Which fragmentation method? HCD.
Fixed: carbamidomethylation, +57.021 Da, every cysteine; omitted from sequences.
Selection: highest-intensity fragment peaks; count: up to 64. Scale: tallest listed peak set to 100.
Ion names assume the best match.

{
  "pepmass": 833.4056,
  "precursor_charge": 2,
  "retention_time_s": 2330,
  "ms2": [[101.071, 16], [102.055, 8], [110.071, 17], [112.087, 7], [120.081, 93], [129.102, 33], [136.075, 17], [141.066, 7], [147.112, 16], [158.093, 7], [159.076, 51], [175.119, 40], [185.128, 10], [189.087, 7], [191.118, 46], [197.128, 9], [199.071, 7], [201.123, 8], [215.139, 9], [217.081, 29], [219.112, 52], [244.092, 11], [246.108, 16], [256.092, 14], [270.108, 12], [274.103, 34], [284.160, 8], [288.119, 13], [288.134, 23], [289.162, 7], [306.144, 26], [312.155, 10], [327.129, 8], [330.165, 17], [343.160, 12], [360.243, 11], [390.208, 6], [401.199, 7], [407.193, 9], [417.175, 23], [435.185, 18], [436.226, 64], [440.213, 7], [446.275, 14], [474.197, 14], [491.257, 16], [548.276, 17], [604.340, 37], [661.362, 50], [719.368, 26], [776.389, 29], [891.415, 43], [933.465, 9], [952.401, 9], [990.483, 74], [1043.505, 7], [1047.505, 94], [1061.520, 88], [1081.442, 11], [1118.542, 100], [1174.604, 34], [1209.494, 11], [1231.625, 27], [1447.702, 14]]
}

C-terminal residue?
Residue: glycine (G).

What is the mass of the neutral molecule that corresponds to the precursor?
1664.797 Da, from (m/z − 1.00728) × 2.

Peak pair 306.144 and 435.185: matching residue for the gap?
The spacing comes out at 129.041. That corresponds to glutamate (E), residue mass 129.043.

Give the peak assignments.
* 102.06 = Imm-E
* 112.09 = Imm-R-NH3
* 120.08 = Imm-F
* 141.07 = int AS-H2O
* 159.08 = int AS
* 185.13 = int IA
* 189.09 = int SE-CO
* 191.12 = a2
* 199.07 = int SE-H2O
* 217.08 = int SE
* 219.11 = b2
* 270.11 = int ASE-H2O
* 288.12 = int ASE
* 288.13 = b3-H2O
* 289.16 = y3
* 306.14 = b3
* 312.16 = int SEI-H2O
* 330.17 = int SEI
* 343.16 = int AGVD
* 390.21 = y4
* 401.20 = int ASEI
* 407.19 = a4
* 417.18 = b4-H2O
* 435.19 = b4
* 491.26 = y5
* 548.28 = b5
* 661.36 = y7
* 776.39 = y8
* 891.42 = y9
* 990.48 = y10
* 1047.51 = y11
* 1118.54 = b11
* 1231.63 = y13
* 1447.70 = y15

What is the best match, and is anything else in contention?
FASEIAGVDDLGTTGRG, probability 0.99

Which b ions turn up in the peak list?
b2, b3, b4, b5 and b11.